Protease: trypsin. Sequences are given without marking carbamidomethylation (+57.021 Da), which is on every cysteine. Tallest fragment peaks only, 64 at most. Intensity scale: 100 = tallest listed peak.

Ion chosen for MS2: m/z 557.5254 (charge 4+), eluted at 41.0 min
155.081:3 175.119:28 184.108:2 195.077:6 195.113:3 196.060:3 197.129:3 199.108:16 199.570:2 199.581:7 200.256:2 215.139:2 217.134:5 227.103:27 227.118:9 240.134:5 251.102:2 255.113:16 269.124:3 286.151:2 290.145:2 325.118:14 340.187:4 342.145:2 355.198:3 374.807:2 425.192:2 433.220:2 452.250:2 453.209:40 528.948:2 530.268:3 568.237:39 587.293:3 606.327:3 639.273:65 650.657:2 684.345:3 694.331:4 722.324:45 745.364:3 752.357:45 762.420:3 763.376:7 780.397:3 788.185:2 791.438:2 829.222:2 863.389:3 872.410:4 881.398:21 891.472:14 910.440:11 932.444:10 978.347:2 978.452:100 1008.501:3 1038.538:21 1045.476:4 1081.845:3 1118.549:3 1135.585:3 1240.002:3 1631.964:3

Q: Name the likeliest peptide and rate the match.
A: NPFERPGPPEKPEIADYDR 99%

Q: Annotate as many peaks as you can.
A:
155.081,int(PG)
175.119,y1
184.108,a2
195.077,b2-NH3
195.113,int(PP)
199.108,int(PE-CO)
227.103,int(PE)
286.151,int(ER)
290.145,y2
340.187,int(PEI)
342.145,b3-NH3
355.198,int(PEK)
433.220,int(FER)
452.250,int(PPEK)
453.209,y3
530.268,int(PFER)
568.237,y4
606.327,int(PGPPEK)
639.273,y5
684.345,int(PFERPG)
752.357,y6
863.389,y7-H2O
881.398,y7
978.452,y8
1008.501,y17++